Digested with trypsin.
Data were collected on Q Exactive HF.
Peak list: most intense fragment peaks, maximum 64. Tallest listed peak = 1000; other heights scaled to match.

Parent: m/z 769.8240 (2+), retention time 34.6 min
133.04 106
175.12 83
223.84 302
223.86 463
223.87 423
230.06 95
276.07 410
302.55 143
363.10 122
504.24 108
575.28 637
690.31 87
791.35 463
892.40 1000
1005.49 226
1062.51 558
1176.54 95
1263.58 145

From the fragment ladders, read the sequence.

Taking the precursor at m/z 769.8240 with its charge of 2+, we get a neutral mass of 1537.633 Da.

y ladder, starting at 19.018 for water plus a proton, read from the C-terminus:
y1 175.12: +156.10 = R
y ion 504.24: +329.12 = an unassigned stretch
y ion 575.28: +71.04 = A
y ion 690.31: +115.03 = D
y ion 791.35: +101.04 = T
y ion 892.40: +101.05 = T
y ion 1005.49: +113.09 = L/I
y ion 1062.51: +57.02 = G
y ion 1176.54: +114.03 = N
y ion 1263.58: +87.04 = S
The gap from the last y ion to the whole peptide (MH+) is 275.06, which corresponds to a gap, perhaps C(+57.02) + D

b ladder, starting at 1.007 for a proton, read from the N-terminus:
b2 276.07: +275.06 = a gap, perhaps C(+57.02) + D
b3 363.10: +87.03 = S

These steps get as far as <275.06>SNGLTTDA<329.12>R, leaving the gaps open. Mass does not tell L from I, so L stands for either.

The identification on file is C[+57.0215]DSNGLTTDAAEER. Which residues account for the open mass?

275.06: C[+57.0215]D, 275.058 by calculation
329.12: AEE, 329.122 by calculation
Whole peptide: calculated 1537.631 Da, measured 1537.633.

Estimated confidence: 0.99
Peaks accounted for:
175.12 y1
504.24 y4
575.28 y5
690.31 y6
791.35 y7
892.40 y8
1005.49 y9
1062.51 y10
1176.54 y11
1263.58 y12
276.07 b2
363.10 b3
133.04 a1